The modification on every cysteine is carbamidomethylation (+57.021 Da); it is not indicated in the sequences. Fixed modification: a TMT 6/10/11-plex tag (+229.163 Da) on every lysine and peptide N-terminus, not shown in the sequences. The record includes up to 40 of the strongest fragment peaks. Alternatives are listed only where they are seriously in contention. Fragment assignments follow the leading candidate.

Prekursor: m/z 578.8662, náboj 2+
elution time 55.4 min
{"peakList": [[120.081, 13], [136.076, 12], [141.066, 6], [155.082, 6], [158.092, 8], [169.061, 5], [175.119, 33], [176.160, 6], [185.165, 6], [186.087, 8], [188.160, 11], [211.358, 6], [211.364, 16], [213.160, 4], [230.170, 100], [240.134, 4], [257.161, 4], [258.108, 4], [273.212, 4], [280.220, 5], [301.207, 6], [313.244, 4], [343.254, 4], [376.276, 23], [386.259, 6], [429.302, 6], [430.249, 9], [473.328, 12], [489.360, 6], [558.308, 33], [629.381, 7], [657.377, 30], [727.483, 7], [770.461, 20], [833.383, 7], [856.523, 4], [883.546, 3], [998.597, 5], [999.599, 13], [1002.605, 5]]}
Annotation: 175.119: y1, 727.483: y6, 856.523: y7, 301.207: b1, 430.249: b2, 558.308: b3, 657.377: b4, 770.461: b5, 883.546: b6, 158.092: y1-NH3, 257.161: y2-NH3, 273.212: a1, 629.381: a4, 230.170: whole tag
Assignment: AEQVILVR (99%)
Formula: C49[13C]4H94N13[15N]O14
Calculated monoisotopic mass: 1155.7178 Da
Precursor error: -0.0 ppm
Bond coverage: 7 of 7
From protein: Nectin-2 (Nectin2, P32507)
Protein positions: 331-338
Protein's organism: Mus musculus
Neutral mass: 1155.718 Da
Residues whose order the peaks leave open: none

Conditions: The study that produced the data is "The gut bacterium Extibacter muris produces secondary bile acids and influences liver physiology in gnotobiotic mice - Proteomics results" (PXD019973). Organism: Mus musculus. Liver lysed in urea/CHAPS buffer, desalted, TMT-10-plex labelled; nano-UPLC (C18, 150 min gradient) on Q Exactive HF; search against mouse UniProt in ProteomeDiscoverer 2.2. Recorded for this sample: material: liver. Digestion was done with trypsin. The spectra were recorded on Q Exactive HF.